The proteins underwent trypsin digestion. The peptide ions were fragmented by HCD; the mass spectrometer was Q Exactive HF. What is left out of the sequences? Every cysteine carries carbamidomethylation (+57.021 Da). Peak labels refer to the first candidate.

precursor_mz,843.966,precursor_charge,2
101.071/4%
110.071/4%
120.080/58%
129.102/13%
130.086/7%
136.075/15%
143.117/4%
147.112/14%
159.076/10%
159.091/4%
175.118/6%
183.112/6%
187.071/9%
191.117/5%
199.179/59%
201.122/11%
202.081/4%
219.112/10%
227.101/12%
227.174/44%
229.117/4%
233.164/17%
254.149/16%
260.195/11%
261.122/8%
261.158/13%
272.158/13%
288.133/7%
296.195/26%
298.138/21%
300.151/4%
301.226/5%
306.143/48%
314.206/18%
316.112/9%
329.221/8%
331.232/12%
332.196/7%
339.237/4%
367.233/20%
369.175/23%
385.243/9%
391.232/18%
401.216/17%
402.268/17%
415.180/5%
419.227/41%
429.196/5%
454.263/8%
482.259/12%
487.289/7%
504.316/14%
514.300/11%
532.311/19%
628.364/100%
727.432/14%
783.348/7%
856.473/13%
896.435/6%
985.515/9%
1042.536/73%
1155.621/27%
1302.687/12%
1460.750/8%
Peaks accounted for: 628.36 = y6, 1042.54 = y10, 199.18 = a2, 120.08 = immonium F, 306.14 = int SAF, 227.17 = b2, 419.23 = int LSAF, 1155.62 = y11, 296.20 = b3-H2O, 369.18 = int PEAA, 298.14 = int PEA, 367.23 = b4-H2O, 532.31 = b5, 314.21 = b3, 402.27 = y4, 233.16 = int FI-CO, 254.15 = int LSA-H2O, 727.43 = y7, 504.32 = a5, 147.11 = y1, 856.47 = y8, 261.16 = int FI, 272.16 = int LSA, 129.10 = y1-H2O, 482.26 = int PEAAL, 331.23 = y3, 1302.69 = y12, 227.10 = int PE, 201.12 = int LS, 260.20 = y2, 514.30 = b5-H2O, 159.08 = int SA, 219.11 = int AF, 316.11 = int GEE, 985.52 = y9, 187.07 = int GE, 385.24 = b4, 1460.75 = y14, 288.13 = int SAF-H2O, 332.20 = int AFI, 130.09 = y1-NH3, 183.11 = int LS-H2O, 191.12 = int AF-CO, 415.18 = int GEEV, 429.20 = int IGEE, 229.12 = int EV, 300.15 = int IGE
Possible sequences:
* ILSAFIGEEVPEAALK (99%)
Chemical formula: C78H127N17O24 | Explained intensity: 88% | Measured neutral mass: 1685.917 Da | Order not fixed by the main ion series: P11-E12